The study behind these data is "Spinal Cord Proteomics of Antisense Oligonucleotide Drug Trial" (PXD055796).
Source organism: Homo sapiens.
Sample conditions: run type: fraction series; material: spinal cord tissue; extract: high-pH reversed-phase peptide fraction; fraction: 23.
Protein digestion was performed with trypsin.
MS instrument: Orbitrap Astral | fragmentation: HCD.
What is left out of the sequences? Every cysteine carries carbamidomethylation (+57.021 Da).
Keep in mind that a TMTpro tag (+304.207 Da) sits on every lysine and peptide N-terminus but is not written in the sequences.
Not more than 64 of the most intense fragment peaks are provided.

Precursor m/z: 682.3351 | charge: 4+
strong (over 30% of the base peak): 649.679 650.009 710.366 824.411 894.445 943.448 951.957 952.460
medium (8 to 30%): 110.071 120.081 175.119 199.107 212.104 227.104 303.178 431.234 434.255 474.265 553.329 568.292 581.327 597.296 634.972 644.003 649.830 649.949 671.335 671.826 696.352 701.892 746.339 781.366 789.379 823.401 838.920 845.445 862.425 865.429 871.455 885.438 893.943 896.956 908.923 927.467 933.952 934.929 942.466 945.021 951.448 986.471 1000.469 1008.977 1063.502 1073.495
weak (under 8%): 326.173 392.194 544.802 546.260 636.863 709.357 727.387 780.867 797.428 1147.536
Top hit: EFENPEVPREDQQQQHQQR
Reliability: 99%
Next best: none
Mods: only the fixed ones
Error: -0.6 ppm
Bonds covered: 13 of 18
Source protein: Double-strand-break repair protein rad21 homolog (RAD21, O60216)
Neutral mass: 2725.311 Da
Marked peaks: y7 (952.46) | b4 (824.41) | b13-NH3^2 (943.45) | b3 (710.37) | b13^2 (951.96) | b2 (581.33) | y4 (568.29) | y13^2 (838.92) | b1 (434.26) | y1 (175.12) | y16^2 (1008.98) | Imm-F (120.08) | int(PE) (227.10) | y15^3 (634.97) | y12^2 (789.38) | y5 (696.35) | Imm-H (110.07) | int(PE-CO) (199.11) | y17^2 (1073.50) | y8-NH3 (1063.50) | y16-NH3^2 (1000.47) | y2 (303.18) | y3 (431.23) | a2 (553.33) | int(NP) (212.10) | int(PEV) (326.17) | y12-NH3^2 (780.87)